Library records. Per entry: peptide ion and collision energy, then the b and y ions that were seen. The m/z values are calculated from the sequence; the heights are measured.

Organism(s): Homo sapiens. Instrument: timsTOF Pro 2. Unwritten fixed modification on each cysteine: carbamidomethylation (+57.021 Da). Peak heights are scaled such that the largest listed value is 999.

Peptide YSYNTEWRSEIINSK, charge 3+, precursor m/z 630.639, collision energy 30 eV
251.103	487 b2
566.809	487 y9²⁺
574.356	266 y5
629.257	162 b5
631.330	532 y10²⁺
681.854	221 y11²⁺
738.876	999 y12²⁺
758.299	188 b6
820.407	415 y13²⁺
863.923	610 y14²⁺
1132.611	175 y9

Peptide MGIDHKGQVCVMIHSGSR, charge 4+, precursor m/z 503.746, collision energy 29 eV
272.135	352 y5²⁺
319.172	601 y3
406.204	357 y4
443.732	586 y8²⁺
523.747	464 y9²⁺
543.263	377 y5
563.760	999 b10²⁺
573.281	209 y10²⁺
613.294	398 b11²⁺
656.347	606 y6
678.815	841 b12²⁺
729.869	449 y13²⁺
735.357	341 b13²⁺
739.356	882 b7
787.388	423 y7
855.912	255 y15²⁺
886.456	107 y8
966.483	224 b9
1046.487	260 y9
1145.555	285 y10
1225.582	275 b11

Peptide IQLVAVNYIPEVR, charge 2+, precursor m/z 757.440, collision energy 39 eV
242.150	597 b2
355.234	529 b3
454.302	395 b4
500.283	992 y4
525.340	999 b5
613.367	552 y5
624.408	537 b6
738.451	179 b7
776.430	559 y6
890.473	902 y7
989.541	589 y8
1014.598	134 b9
1060.579	567 y9
1159.647	239 y10
1272.731	500 y11
1400.790	388 y12

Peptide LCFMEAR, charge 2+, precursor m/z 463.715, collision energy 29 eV
246.156	516 y2
375.199	564 y3
506.239	500 y4
653.308	483 y5
813.338	999 y6

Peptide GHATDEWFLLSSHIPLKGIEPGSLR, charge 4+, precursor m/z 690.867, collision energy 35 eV
375.235	676 y3
399.164	494 b7²⁺
432.257	182 y4
472.698	564 b8²⁺
478.780	588 y9²⁺
482.199	576 b5
529.309	359 y5
535.322	517 y10²⁺
583.848	570 y11²⁺
585.783	411 b10²⁺
611.242	247 b6
640.390	711 y12²⁺
658.352	546 y6
708.920	764 y13²⁺
741.344	323 b13²⁺
752.436	999 y14²⁺
795.952	458 y15²⁺
797.321	558 b7
797.886	423 b14²⁺
828.457	546 y8
852.494	452 y16²⁺
902.954	976 b16²⁺
909.036	540 y17²⁺
944.390	458 b8
956.552	259 y9
982.570	364 y18²⁺
1057.474	535 b9
1069.636	376 y10
1140.131	229 y20²⁺
1166.689	447 y11
1170.558	212 b10

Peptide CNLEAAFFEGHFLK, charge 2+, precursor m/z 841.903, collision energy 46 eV
275.081	786 b2
388.165	749 b3
517.208	472 b4
588.245	999 b5
601.346	860 y5
730.388	351 y6
953.419	231 b8
1024.525	444 y8
1095.562	176 y9
1166.599	250 y10
1295.642	333 y11

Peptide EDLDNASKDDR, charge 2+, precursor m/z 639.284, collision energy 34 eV
290.146	999 y2
473.188	531 b4
533.268	358 y4
587.231	923 b5
620.300	496 y5
691.337	324 y6
745.300	558 b7
805.380	441 y7
920.407	393 y8
988.422	407 b9

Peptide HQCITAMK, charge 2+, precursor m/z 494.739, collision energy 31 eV
266.125	950 b2
278.153	552 y2
349.190	999 y3
426.155	129 b3
450.238	435 y4
539.240	300 b4
563.322	552 y5
640.287	490 b5
711.324	895 b6
723.353	858 y6
842.365	435 b7
851.411	300 y7

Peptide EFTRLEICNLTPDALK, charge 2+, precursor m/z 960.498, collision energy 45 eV
331.234	999 y3
543.314	686 y5
644.361	706 y6
757.445	575 y7
776.394	515 b6
1031.519	434 y9
1276.635	383 b10
1377.683	91 b11